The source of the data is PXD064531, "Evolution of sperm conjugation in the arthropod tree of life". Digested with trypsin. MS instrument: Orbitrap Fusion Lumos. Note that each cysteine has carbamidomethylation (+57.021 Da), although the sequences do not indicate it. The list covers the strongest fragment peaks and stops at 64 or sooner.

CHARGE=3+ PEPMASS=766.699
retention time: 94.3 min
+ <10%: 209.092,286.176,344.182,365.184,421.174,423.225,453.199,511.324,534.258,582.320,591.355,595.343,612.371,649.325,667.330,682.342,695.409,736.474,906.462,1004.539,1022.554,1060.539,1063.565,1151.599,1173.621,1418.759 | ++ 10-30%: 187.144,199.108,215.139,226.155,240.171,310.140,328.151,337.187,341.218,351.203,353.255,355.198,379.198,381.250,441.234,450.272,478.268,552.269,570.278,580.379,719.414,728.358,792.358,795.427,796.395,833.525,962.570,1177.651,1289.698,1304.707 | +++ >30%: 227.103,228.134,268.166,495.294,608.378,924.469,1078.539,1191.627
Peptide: INVTALLPM[+15.9949]YENMPSENAM[+15.9949]K
Confidence: outside chance, 30%
Not ruled out: INVTALLPMYENM[+15.9949]PSENAM[+15.9949]K - outside chance, 25%
Precursor neutral mass: 2297.075 Da
Peak labels (best match): 228.13: b2, 365.18: y3, 453.20: y8-H2O++, 595.34: b6-NH3, 612.37: b6, 728.36: y7-CH4SO, 792.36: y7